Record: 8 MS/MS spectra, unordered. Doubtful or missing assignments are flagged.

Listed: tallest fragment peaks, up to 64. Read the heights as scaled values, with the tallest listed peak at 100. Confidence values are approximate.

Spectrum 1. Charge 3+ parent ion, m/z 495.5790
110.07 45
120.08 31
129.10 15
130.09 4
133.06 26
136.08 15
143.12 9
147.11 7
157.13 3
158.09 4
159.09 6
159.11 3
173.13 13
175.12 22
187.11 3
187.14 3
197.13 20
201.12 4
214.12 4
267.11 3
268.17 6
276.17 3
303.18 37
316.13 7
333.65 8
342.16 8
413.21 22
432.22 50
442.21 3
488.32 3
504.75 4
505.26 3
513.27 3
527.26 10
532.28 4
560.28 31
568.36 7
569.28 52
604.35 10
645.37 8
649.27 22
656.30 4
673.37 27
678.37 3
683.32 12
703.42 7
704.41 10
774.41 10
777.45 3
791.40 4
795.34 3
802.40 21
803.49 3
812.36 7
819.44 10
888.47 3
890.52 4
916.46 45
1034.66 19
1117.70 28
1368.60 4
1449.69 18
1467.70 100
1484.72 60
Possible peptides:
* (fo)-LRDFLENHEGAR	moderate
Peak annotations:
110.07 45 imm(H)
120.08 31 imm(F)
129.10 15 ?
130.09 4 ?
133.06 26 ?
136.08 15 ?
143.12 9 ?
147.11 7 ?
157.13 3 ?
158.09 4 y1-NH3+
159.09 6 ?
159.11 3 ?
173.13 13 ?
175.12 22 y1+
187.11 3 ?
187.14 3 ?
197.13 20 ?
201.12 4 ?
214.12 4 ?
267.11 3 int. HE
268.17 6 ?
276.17 3 ?
303.18 37 y3+
316.13 7 ?
333.65 8 y6-NH3++
342.16 8 y6++
413.21 22 b3+
432.22 50 y4+
442.21 3 ?
488.32 3 ?
504.75 4 ?
505.26 3 ?
513.27 3 ?
527.26 10 b8++
532.28 4 a4+
560.28 31 b4+
568.36 7 ?
569.28 52 y5+
604.35 10 ?
645.37 8 a5+
649.27 22 ?
656.30 4 ?
673.37 27 b5+
678.37 3 ?
683.32 12 y6+
703.42 7 ?
704.41 10 ?
774.41 10 a6+
777.45 3 ?
791.40 4 ?
795.34 3 y7-NH3+
802.40 21 b6+
803.49 3 ?
812.36 7 y7+
819.44 10 ?
888.47 3 ?
890.52 4 ?
916.46 45 b7+
1034.66 19 ?
1117.70 28 ?
1368.60 4 ?
1449.69 18 ?
1467.70 100 ?
1484.72 60 prec+

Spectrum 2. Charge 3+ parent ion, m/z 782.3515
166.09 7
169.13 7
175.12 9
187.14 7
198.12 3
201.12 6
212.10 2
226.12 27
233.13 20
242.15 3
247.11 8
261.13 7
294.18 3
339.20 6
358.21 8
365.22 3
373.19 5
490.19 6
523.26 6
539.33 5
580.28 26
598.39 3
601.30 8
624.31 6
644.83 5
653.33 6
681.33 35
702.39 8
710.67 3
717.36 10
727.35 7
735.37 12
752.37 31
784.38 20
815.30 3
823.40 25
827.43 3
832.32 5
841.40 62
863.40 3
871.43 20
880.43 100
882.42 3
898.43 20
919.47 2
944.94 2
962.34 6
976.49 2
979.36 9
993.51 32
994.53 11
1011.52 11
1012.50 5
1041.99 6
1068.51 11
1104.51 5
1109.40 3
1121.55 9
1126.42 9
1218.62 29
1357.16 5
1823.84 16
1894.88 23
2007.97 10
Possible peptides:
* ADGSC(cam)NNIM(ox)FPQLGAAGNTYAR with an M+1 precursor	very strong
Peak annotations:
166.09 7 ?
169.13 7 ?
175.12 9 y1+
187.14 7 ?
198.12 3 int. PQ-CO
201.12 6 ?
212.10 2 ?
226.12 27 int. PQ
233.13 20 int. IM(ox)-CO
242.15 3 int. QL
247.11 8 ?
261.13 7 int. IM(ox)
294.18 3 ?
339.20 6 int. PQL
358.21 8 ?
365.22 3 ?
373.19 5 int. FPQ
490.19 6 ?
523.26 6 ?
539.33 5 ?
580.28 26 ?
598.39 3 ?
601.30 8 y12-NH3++
624.31 6 y5+
644.83 5 ?
653.33 6 ?
681.33 35 y6+
702.39 8 ?
710.67 3 ?
717.36 10 ?
727.35 7 ?
735.37 12 ?
752.37 31 y7+
784.38 20 ?
815.30 3 b8-NH3+
823.40 25 y8+
827.43 3 ?
832.32 5 b8+
841.40 62 ?
863.40 3 y9-NH3+
871.43 20 ?
880.43 100 y9+
882.42 3 ?
898.43 20 ?
919.47 2 ?
944.94 2 ?
962.34 6 b9-NH3+
976.49 2 y10-NH3+
979.36 9 b9+
993.51 32 y10+
994.53 11 ?
1011.52 11 ?
1012.50 5 ?
1041.99 6 ?
1068.51 11 ?
1104.51 5 ?
1109.40 3 b10-NH3+
1121.55 9 y11+
1126.42 9 b10+
1218.62 29 y12+
1357.16 5 ?
1823.84 16 ?
1894.88 23 ?
2007.97 10 ?

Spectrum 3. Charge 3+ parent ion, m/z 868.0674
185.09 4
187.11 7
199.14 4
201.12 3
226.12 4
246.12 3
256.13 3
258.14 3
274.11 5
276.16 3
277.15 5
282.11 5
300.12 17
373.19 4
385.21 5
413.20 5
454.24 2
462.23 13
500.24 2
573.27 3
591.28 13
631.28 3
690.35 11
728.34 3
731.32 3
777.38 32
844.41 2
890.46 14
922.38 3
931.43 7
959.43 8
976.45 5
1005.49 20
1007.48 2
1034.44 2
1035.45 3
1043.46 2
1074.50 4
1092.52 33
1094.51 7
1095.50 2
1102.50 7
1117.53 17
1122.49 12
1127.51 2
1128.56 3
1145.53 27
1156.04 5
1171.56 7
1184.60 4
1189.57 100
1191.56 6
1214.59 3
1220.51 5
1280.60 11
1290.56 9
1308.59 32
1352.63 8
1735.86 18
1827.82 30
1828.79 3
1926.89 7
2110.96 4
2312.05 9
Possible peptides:
* M(ox)AAEHDAPVRDVPTTESSSVNNEK with an M+2 precursor	moderate
Peak annotations:
185.09 4 ?
187.11 7 ?
199.14 4 ?
201.12 3 ?
226.12 4 b3-CH4SO+
246.12 3 ?
256.13 3 ?
258.14 3 y2-H2O+
274.11 5 ?
276.16 3 y2+
277.15 5 ?
282.11 5 ?
300.12 17 ?
373.19 4 ?
385.21 5 ?
413.20 5 ?
454.24 2 ?
462.23 13 ?
500.24 2 ?
573.27 3 ?
591.28 13 ?
631.28 3 ?
690.35 11 y6+
728.34 3 ?
731.32 3 ?
777.38 32 y7+
844.41 2 ?
890.46 14 ?
922.38 3 ?
931.43 7 ?
959.43 8 ?
976.45 5 ?
1005.49 20 ?
1007.48 2 ?
1034.44 2 ?
1035.45 3 ?
1043.46 2 ?
1074.50 4 ?
1092.52 33 ?
1094.51 7 b10+
1095.50 2 ?
1102.50 7 ?
1117.53 17 ?
1122.49 12 ?
1127.51 2 ?
1128.56 3 ?
1145.53 27 b11-CH4SO+
1156.04 5 y21++
1171.56 7 ?
1184.60 4 ?
1189.57 100 ?
1191.56 6 y22++
1214.59 3 ?
1220.51 5 ?
1280.60 11 ?
1290.56 9 b12-H2O+
1308.59 32 b12+
1352.63 8 ?
1735.86 18 ?
1827.82 30 ?
1828.79 3 ?
1926.89 7 ?
2110.96 4 ?
2312.05 9 ?

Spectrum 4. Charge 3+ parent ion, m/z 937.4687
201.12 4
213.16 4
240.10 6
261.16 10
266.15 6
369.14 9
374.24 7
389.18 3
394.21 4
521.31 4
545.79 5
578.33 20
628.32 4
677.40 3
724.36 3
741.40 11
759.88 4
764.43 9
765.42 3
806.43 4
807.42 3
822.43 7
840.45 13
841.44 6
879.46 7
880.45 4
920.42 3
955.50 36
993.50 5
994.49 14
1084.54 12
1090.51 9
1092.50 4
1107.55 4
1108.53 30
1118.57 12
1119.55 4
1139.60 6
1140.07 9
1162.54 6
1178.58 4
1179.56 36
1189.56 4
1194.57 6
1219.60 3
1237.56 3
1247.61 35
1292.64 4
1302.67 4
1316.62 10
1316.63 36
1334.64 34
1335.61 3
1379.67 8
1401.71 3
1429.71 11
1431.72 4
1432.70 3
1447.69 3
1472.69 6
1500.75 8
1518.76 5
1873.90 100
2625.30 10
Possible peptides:
* IAPPAPHQIVDYESLANN(deam)DSVGFLNK	moderate
* IAPPAPHQIVDYESLAN(deam)NDSVGFLNK	very weak
Peak annotations (top candidate):
201.12 4 ?
213.16 4 ?
240.10 6 ?
261.16 10 y2+
266.15 6 int. APP
369.14 9 ?
374.24 7 y3+
389.18 3 ?
394.21 4 ?
521.31 4 y4+
545.79 5 ?
578.33 20 y5+
628.32 4 int. PPAPHQ
677.40 3 y6+
724.36 3 ?
741.40 11 ?
759.88 4 b14++
764.43 9 y7+
765.42 3 ?
806.43 4 ?
807.42 3 b15-H2O++
822.43 7 ?
840.45 13 ?
841.44 6 ?
879.46 7 y8+
880.45 4 ?
920.42 3 ?
955.50 36 ?
993.50 5 ?
994.49 14 y9+
1084.54 12 ?
1090.51 9 y10-H2O+
1092.50 4 ?
1107.55 4 ?
1108.53 30 y10+
1118.57 12 ?
1119.55 4 ?
1139.60 6 b11+
1140.07 9 ?
1162.54 6 y11-NH3+
1178.58 4 ?
1179.56 36 y11+
1189.56 4 ?
1194.57 6 ?
1219.60 3 ?
1237.56 3 ?
1247.61 35 ?
1292.64 4 y12+
1302.67 4 b12+
1316.62 10 ?
1316.63 36 ?
1334.64 34 ?
1335.61 3 ?
1379.67 8 y13+
1401.71 3 ?
1429.71 11 ?
1431.72 4 b13+
1432.70 3 ?
1447.69 3 ?
1472.69 6 ?
1500.75 8 b14-H2O+
1518.76 5 b14+
1873.90 100 ?
2625.30 10 ?

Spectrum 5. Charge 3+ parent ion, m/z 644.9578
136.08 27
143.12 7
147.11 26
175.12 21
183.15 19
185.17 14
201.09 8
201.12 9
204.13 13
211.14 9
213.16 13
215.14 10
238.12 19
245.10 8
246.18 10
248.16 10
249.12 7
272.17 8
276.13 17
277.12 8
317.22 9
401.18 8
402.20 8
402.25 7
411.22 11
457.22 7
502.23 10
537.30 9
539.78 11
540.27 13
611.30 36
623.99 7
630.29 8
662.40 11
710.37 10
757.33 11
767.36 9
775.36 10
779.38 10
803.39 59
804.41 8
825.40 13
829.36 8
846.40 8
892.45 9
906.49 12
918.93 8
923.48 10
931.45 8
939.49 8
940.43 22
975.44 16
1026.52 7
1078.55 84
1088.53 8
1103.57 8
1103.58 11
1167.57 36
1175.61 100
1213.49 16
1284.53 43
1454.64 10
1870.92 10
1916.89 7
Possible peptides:
* ASTTTTTEAEDDVAEYTK	strong
Peak annotations:
136.08 27 imm(Y)
143.12 7 ?
147.11 26 y1+
175.12 21 ?
183.15 19 ?
185.17 14 ?
201.09 8 ?
201.12 9 ?
204.13 13 ?
211.14 9 ?
213.16 13 ?
215.14 10 ?
238.12 19 ?
245.10 8 ?
246.18 10 ?
248.16 10 y2+
249.12 7 ?
272.17 8 ?
276.13 17 ?
277.12 8 ?
317.22 9 ?
401.18 8 ?
402.20 8 ?
402.25 7 ?
411.22 11 y3+
457.22 7 ?
502.23 10 ?
537.30 9 ?
539.78 11 ?
540.27 13 y4+
611.30 36 y5+
623.99 7 ?
630.29 8 ?
662.40 11 ?
710.37 10 y6+
757.33 11 ?
767.36 9 ?
775.36 10 ?
779.38 10 ?
803.39 59 ?
804.41 8 ?
825.40 13 y7+
829.36 8 ?
846.40 8 ?
892.45 9 ?
906.49 12 ?
918.93 8 ?
923.48 10 ?
931.45 8 ?
939.49 8 ?
940.43 22 y8+
975.44 16 ?
1026.52 7 ?
1078.55 84 ?
1088.53 8 ?
1103.57 8 ?
1103.58 11 ?
1167.57 36 ?
1175.61 100 ?
1213.49 16 ?
1284.53 43 ?
1454.64 10 ?
1870.92 10 ?
1916.89 7 ?

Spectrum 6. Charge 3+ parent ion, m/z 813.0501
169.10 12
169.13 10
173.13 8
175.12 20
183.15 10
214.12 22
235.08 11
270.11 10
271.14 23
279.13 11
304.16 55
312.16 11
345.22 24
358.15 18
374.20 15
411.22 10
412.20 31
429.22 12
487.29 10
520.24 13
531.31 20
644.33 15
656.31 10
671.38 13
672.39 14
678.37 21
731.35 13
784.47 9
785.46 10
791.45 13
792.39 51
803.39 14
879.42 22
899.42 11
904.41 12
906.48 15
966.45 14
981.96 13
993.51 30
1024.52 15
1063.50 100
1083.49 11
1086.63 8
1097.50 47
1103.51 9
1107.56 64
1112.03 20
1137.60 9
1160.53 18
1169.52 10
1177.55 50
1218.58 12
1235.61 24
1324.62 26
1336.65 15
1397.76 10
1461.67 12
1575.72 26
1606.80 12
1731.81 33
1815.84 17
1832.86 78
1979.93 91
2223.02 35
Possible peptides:
* VNGWFTGVNHFNPSSPLYDER with an M+1 precursor	very strong
Peak annotations:
169.10 12 ?
169.13 10 ?
173.13 8 ?
175.12 20 y1+
183.15 10 ?
214.12 22 b2+
235.08 11 ?
270.11 10 ?
271.14 23 b3+
279.13 11 ?
304.16 55 y2+
312.16 11 ?
345.22 24 ?
358.15 18 int. NGW
374.20 15 int. PLY
411.22 10 ?
412.20 31 ?
429.22 12 ?
487.29 10 ?
520.24 13 ?
531.31 20 ?
644.33 15 ?
656.31 10 ?
671.38 13 ?
672.39 14 ?
678.37 21 ?
731.35 13 y12++
784.47 9 ?
785.46 10 ?
791.45 13 ?
792.39 51 y6+
803.39 14 ?
879.42 22 y7+
899.42 11 ?
904.41 12 ?
906.48 15 ?
966.45 14 y8+
981.96 13 y17-NH3++
993.51 30 ?
1024.52 15 ?
1063.50 100 y9+
1083.49 11 ?
1086.63 8 ?
1097.50 47 ?
1103.51 9 y19-NH3++
1107.56 64 ?
1112.03 20 y19++
1137.60 9 ?
1160.53 18 y10-NH3+
1169.52 10 ?
1177.55 50 y10+
1218.58 12 ?
1235.61 24 ?
1324.62 26 y11+
1336.65 15 ?
1397.76 10 ?
1461.67 12 y12+
1575.72 26 y13+
1606.80 12 ?
1731.81 33 y15+
1815.84 17 y16-NH3+
1832.86 78 y16+
1979.93 91 y17+
2223.02 35 y19+

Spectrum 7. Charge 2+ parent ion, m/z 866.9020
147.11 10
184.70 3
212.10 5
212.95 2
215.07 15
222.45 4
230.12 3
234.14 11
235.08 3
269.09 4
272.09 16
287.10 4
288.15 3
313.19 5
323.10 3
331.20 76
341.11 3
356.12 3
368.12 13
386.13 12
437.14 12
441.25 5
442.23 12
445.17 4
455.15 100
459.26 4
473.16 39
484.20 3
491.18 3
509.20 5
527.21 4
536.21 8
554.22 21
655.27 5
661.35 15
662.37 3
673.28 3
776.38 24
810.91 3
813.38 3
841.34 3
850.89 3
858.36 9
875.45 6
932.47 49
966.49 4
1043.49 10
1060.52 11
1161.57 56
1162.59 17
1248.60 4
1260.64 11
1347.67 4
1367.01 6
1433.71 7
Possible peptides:
* (fo)-ADGNSVTQGVDTTQPSK	strong
Peak annotations:
147.11 10 y1+
184.70 3 ?
212.10 5 int. TQ-H2O
212.95 2 ?
215.07 15 b2+
222.45 4 ?
230.12 3 int. TQ
234.14 11 y2+
235.08 3 ?
269.09 4 ?
272.09 16 b3+
287.10 4 int. DGN
288.15 3 int. SVT
313.19 5 y3-H2O+
323.10 3 ?
331.20 76 y3+
341.11 3 ?
356.12 3 ?
368.12 13 b4-H2O+
386.13 12 b4+
437.14 12 ?
441.25 5 y4-H2O+
442.23 12 y4-NH3+
445.17 4 a5+
455.15 100 b5-H2O+
459.26 4 y4+
473.16 39 b5+
484.20 3 ?
491.18 3 ?
509.20 5 ?
527.21 4 ?
536.21 8 ?
554.22 21 b6-H2O+
655.27 5 b7-H2O+
661.35 15 y6+
662.37 3 ?
673.28 3 b7+
776.38 24 y7+
810.91 3 ?
813.38 3 ?
841.34 3 b9-NH3+
850.89 3 ?
858.36 9 b9+
875.45 6 y8+
932.47 49 y9+
966.49 4 ?
1043.49 10 y10-NH3+
1060.52 11 y10+
1161.57 56 y11+
1162.59 17 ?
1248.60 4 ?
1260.64 11 y12+
1347.67 4 y13+
1367.01 6 ?
1433.71 7 ?

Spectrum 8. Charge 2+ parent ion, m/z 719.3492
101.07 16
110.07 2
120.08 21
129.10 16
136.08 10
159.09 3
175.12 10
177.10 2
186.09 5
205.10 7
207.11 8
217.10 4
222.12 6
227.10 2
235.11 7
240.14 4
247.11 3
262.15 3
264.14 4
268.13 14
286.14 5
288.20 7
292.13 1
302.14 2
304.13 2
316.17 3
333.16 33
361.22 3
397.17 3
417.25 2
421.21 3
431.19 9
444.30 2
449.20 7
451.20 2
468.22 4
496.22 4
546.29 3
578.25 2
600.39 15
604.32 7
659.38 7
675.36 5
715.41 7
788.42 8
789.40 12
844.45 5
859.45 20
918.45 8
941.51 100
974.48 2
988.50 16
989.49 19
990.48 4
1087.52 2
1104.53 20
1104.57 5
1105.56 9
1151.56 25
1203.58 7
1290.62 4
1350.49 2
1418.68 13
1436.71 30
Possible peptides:
* FSVDAENAGWVSR	strong
Peak annotations:
101.07 16 ?
110.07 2 ?
120.08 21 imm(F)
129.10 16 ?
136.08 10 ?
159.09 3 imm(W)
175.12 10 y1+
177.10 2 ?
186.09 5 ?
205.10 7 ?
207.11 8 a2+
217.10 4 b2-H2O+
222.12 6 ?
227.10 2 ?
235.11 7 b2+
240.14 4 ?
247.11 3 ?
262.15 3 y2+
264.14 4 ?
268.13 14 ?
286.14 5 int. VDA
288.20 7 ?
292.13 1 ?
302.14 2 int. SVD
304.13 2 ?
316.17 3 b3-H2O+
333.16 33 ?
361.22 3 y3+
397.17 3 ?
417.25 2 ?
421.21 3 a4+
431.19 9 b4-H2O+
444.30 2 ?
449.20 7 b4+
451.20 2 ?
468.22 4 ?
496.22 4 ?
546.29 3 ?
578.25 2 ?
600.39 15 ?
604.32 7 y5+
659.38 7 ?
675.36 5 y6+
715.41 7 ?
788.42 8 ?
789.40 12 y7+
844.45 5 ?
859.45 20 ?
918.45 8 y8+
941.51 100 ?
974.48 2 ?
988.50 16 ?
989.49 19 y9+
990.48 4 ?
1087.52 2 ?
1104.53 20 y10+
1104.57 5 ?
1105.56 9 ?
1151.56 25 ?
1203.58 7 y11+
1290.62 4 y12+
1350.49 2 ?
1418.68 13 ?
1436.71 30 ?

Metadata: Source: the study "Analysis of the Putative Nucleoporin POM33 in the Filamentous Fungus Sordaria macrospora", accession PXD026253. Sample origin: Sordaria macrospora. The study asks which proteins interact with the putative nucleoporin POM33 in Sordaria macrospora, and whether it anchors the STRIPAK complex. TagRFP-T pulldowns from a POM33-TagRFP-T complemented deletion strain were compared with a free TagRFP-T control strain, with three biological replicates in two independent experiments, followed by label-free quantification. The proteins had been digested by trypsin. The measurements were made on Q Exactive HF. Fragment m/z values are singly charged equivalents where a charge could be assigned, and as recorded otherwise.